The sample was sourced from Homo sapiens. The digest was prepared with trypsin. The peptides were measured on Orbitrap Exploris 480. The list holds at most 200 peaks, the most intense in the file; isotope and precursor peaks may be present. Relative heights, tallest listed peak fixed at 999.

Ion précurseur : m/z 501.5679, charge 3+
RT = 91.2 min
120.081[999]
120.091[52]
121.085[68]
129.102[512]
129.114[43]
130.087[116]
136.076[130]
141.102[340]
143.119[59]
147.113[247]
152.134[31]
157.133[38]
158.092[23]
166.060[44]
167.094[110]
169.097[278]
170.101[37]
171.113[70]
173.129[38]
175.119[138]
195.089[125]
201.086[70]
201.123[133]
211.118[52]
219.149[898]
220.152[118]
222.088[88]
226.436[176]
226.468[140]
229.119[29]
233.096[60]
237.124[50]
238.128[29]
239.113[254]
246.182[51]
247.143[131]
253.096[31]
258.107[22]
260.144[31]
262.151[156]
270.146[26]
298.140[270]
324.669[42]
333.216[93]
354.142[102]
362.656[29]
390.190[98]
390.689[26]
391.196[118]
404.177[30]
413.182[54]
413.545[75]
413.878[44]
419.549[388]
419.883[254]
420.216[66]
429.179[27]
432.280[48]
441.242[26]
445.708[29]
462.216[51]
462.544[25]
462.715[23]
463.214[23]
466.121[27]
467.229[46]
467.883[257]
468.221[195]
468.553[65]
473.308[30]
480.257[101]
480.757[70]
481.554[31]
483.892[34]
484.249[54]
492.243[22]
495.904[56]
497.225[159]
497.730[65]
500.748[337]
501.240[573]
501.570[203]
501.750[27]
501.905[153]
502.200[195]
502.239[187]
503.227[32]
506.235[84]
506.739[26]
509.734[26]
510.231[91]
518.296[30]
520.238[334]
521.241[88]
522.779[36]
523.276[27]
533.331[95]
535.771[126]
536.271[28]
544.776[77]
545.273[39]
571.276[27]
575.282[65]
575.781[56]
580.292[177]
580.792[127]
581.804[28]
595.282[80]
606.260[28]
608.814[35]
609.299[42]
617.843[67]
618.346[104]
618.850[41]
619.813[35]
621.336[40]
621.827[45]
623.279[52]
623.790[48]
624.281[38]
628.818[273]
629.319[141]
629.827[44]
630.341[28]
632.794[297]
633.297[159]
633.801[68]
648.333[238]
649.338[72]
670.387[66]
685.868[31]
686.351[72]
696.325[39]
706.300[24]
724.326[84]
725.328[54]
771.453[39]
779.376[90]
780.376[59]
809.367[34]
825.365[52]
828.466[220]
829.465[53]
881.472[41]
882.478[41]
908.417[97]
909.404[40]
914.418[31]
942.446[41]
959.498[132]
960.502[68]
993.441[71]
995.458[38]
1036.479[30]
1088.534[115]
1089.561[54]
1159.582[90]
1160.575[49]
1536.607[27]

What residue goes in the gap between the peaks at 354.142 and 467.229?
The step is 113.087; leucine or isoleucine (L/I) has residue mass 113.084 and matches it.

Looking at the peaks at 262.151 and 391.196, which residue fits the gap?
The gap amounts to 129.045; the matching residue is glutamate (E) at residue mass 129.043.

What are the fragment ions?
175.119 (y1+ +R), 262.151 (y2+ +S), 391.196 (y3+ +E), 520.238 (y4+ +E), 648.333 (y5+ +K), 324.669 (y5++), 779.376 (y6+ +M), 390.190 (y6++), 908.417 (y7+ +E), 1036.479 (y8+ +Q), 575.282 (y9++ +L), 632.794 (y10++ +D), 467.883 (y11+++ +H), 239.113 (b2+ +TH), 354.142 (b3+ +D), 467.229 (b4+ +L), 595.282 (b5+ +Q), 298.140 (b5++), 724.326 (b6+ +E), 492.243 (b8++ +MK), 158.092 (y1-NH3+), 445.708 (y7-H2O++), 509.734 (y8-H2O++), 510.231 (y8-NH3++), 623.790 (y10-H2O++), 211.118 (a2+), 501.570 (parent+++), 129.114 (immonium R), 390.689 (y6++ 13C), 468.221 (y11+++ 13C), 468.553 (y11+++ 13C2), 501.905 (parent+++ 13C), 502.239 (parent+++ 13C2), 521.241 (y4+ 13C), 575.781 (y9++ 13C), 633.297 (y10++ 13C), 633.801 (y10++ 13C2), 649.338 (y5+ 13C), 725.328 (b6+ 13C), 780.376 (y6+ 13C)

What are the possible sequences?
{"THDLQEMKEESR": 0.99}